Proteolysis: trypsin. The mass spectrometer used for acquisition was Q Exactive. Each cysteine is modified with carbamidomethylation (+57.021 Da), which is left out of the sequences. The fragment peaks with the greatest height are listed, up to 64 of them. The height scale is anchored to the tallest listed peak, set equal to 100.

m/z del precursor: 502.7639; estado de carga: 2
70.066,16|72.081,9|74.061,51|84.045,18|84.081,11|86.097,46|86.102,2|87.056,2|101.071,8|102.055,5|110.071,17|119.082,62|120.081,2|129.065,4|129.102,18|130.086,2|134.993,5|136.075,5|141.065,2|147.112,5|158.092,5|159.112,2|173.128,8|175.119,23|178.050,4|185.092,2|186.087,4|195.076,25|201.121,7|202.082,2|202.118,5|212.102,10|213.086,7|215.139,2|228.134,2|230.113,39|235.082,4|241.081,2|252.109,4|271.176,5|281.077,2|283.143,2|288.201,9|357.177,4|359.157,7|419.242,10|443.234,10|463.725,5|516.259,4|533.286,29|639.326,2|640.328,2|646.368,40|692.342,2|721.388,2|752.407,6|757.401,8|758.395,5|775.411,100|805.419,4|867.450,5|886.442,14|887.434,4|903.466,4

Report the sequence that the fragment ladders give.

The precursor appears at m/z 502.7639 with charge 2+; its neutral mass is 1003.513 Da.

y ions, from the C-terminus, starting at water plus a proton (19.018):
y1 175.119: +156.101 = R
y2 288.201: +113.082 = L/I
y3 419.242: +131.041 = M
y4 533.286: +114.044 = N
y5 646.368: +113.082 = L/I
y6 775.411: +129.043 = E
y7 903.466: +128.055 = Q
Remainder from the last y ion to MH+: 101.05 = T

Here is the b series, read from the N-terminus and starting from a proton (1.007):
b2 230.113: +229.106 = perhaps Q + T (order unknown)
b3 359.157: +129.044 = E

The peptide that matches is TQELNMLR, with a calculated mass of 1003.512 Da. The ladders do not distinguish L from I.

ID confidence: very high
Fragment assignments:
a1+ 74.061
immonium E-H2O 84.045
immonium L/I 86.097
immonium N 87.056
immonium Q 101.071
immonium E 102.055
y1-NH3+ 158.092
y1+ 175.119
a2+ 202.118
b2-H2O+ 212.102
b2-NH3+ 213.086
internal LN 228.134
b2+ 230.113
y2-NH3+ 271.176
y2+ 288.201
internal ELN 357.177
b3+ 359.157
y3+ 419.242
y7-H2O++ 443.234
y4-NH3+ 516.259
y4+ 533.286
y5+ 646.368
y6-H2O+ 757.401
y6+ 775.411
y7-NH3+ 886.442
y7+ 903.466